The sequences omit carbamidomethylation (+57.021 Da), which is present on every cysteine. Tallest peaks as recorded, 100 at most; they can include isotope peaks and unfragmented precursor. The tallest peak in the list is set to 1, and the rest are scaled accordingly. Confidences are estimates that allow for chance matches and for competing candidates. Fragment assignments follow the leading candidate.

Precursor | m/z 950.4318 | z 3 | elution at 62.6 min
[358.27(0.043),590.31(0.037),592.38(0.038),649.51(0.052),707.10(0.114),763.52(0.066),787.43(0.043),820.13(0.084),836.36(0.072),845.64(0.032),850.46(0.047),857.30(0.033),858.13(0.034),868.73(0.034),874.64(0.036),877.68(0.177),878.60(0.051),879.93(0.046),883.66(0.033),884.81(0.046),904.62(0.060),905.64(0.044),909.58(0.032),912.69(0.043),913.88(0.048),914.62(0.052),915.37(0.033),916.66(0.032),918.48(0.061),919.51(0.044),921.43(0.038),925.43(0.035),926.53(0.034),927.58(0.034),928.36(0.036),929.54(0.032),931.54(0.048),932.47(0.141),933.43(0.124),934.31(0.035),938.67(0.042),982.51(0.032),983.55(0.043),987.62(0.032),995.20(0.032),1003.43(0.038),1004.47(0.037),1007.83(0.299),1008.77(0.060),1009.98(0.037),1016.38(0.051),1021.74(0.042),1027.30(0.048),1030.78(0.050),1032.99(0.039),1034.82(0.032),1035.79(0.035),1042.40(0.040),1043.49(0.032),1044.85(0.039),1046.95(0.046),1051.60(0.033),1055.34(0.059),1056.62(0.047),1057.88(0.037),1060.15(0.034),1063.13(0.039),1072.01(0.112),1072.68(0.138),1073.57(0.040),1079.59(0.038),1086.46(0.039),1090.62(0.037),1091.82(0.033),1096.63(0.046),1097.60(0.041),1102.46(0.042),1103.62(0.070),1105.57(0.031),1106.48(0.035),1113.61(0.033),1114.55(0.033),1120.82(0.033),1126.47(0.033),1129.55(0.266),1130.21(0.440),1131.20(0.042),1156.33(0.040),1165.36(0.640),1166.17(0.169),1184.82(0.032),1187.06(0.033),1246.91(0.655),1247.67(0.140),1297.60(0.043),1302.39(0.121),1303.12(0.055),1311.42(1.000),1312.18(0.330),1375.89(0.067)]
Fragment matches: 707.10 [b6 or y12^2+] | 787.43 [y6] | 820.13 [y14^2+] | 836.36 [b7] | 877.68 [y15^2+] | 918.48 [y7] | 919.51 [y7 M+1] | 1007.83 [y17^2+] | 1055.34 [y8] | 1072.01 [y18^2+] | 1126.47 [y9] | 1129.55 [y19^2+] | 1165.36 [y20^2+ or y10-H2O] | 1246.91 [y21^2+] | 1297.60 [y11] | 1302.39 [y22-H2O^2+ or y22-NH3^2+] | 1311.42 [y22^2+]
Likeliest peptide: VEEYADEIFDLLDNGAHMYFCGLK, probability 99%
Chemical formula: C128H185N29O41S2; Theoretical neutral mass: 2848.2724 Da; Precursor mass error: +0.4 ppm; Intensity explained: 46%; Backbone bonds with an ion: 12 of 23

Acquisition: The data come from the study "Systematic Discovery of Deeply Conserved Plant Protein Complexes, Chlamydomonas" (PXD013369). Sample origin: Chlamydomonas reinhardtii. Recorded for this sample: run type: fraction series; material: whole cells; fraction: 50. Protein digestion was performed with trypsin. Fragmentation used: CID. MS2 resolution: low (0.5 m/z tolerance).